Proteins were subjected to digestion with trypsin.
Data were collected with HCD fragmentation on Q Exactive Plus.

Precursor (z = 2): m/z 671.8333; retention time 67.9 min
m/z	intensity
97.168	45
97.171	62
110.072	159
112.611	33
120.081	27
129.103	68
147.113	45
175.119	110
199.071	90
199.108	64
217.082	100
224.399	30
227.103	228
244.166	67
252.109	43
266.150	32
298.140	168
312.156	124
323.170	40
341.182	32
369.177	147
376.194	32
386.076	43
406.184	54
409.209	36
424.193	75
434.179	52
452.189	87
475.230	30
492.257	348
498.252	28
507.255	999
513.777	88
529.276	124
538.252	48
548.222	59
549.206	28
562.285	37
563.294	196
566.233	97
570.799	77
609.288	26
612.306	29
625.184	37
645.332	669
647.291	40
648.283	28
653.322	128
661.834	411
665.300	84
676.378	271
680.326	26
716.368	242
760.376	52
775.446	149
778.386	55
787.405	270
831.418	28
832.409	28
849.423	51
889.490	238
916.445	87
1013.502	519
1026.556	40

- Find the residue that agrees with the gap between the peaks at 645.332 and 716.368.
  The spacing of 71.036 matches alanine (A), whose residue mass is 71.037.

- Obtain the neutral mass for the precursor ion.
  1341.652 Da, obtained as 2 × (m/z − 1.00728).

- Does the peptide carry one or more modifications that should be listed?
  No modification to report.

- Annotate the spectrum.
    175.119 y1
  199.071 b2-H2O
  199.108 internal PE-CO
  217.082 b2
  227.103 internal PE
  298.140 internal PEA
  312.156 b3-H2O
  323.170 y7²⁺
  341.182 internal APAT
  369.177 internal PEAA
  376.194 y4
  409.209 b4-H2O
  498.252 y11-H2O²⁺
  507.255 y11²⁺
  538.252 b5-H2O
  609.288 b6-H2O
  645.332 y7
  680.326 b7-H2O
  716.368 y8
  787.405 y9
  916.445 y10
  1013.502 y11

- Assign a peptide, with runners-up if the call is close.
  #1 ESLPEAAPATGGSR - 99%

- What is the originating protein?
  Golgi-specific brefeldin A-resistance guanine nucleotide exchange factor 1 (garz, A1Z8W8), residues 569 to 582.

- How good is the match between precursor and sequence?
  m/z calculated: 671.8335. Resulting error: -0.3 ppm.